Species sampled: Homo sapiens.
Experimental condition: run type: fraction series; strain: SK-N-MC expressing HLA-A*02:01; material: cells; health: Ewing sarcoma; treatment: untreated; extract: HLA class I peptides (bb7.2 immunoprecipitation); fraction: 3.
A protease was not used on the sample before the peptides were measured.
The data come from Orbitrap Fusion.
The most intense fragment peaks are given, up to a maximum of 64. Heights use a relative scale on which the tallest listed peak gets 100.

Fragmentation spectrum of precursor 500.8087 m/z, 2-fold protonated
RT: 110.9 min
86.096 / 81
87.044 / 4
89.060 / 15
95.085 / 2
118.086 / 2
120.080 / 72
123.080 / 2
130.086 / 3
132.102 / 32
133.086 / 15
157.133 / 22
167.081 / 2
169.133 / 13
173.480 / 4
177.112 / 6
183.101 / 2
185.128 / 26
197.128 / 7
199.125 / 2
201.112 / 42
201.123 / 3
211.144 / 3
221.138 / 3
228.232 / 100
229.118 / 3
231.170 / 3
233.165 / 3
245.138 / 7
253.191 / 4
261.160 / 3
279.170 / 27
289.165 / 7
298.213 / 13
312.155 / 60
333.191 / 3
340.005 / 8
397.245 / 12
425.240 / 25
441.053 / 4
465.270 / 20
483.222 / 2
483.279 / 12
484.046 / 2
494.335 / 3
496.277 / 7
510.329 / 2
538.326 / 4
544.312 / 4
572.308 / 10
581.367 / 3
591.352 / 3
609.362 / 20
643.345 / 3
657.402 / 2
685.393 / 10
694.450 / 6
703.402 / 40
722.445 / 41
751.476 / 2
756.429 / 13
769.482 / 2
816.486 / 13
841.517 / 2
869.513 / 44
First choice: ALLPVDIFL
Conf.: 99%
Modifications: none
Share of listed intensity explained: 64%
From protein: Lysosomal cobalamin transport escort protein LMBD1 (LMBRD1, Q9NUN5)
Position in protein: 62-70
Organism: Homo sapiens
Order not fixed by the main ion series: A1-L2, P4-V5
Assignments:
  86.096 imm(L/I)
  120.080 imm(F)
  312.155 int PVD
  869.513 b8
  722.445 b7
  703.402 y6
  132.102 y1
  279.170 y2
  185.128 b2
  425.240 int LPVD
  157.133 a2
  609.362 b6
  816.486 y7
  169.133 int PV-CO
  298.213 b3
  572.308 int PVDIF
  685.393 y6-H2O
  197.128 int PV
  694.450 a7
  211.144 int LP
  201.123 int DI-CO
  591.352 b6-H2O
  494.335 b5
  229.118 int DI
  261.160 y2-H2O
  581.367 a6
  841.517 a8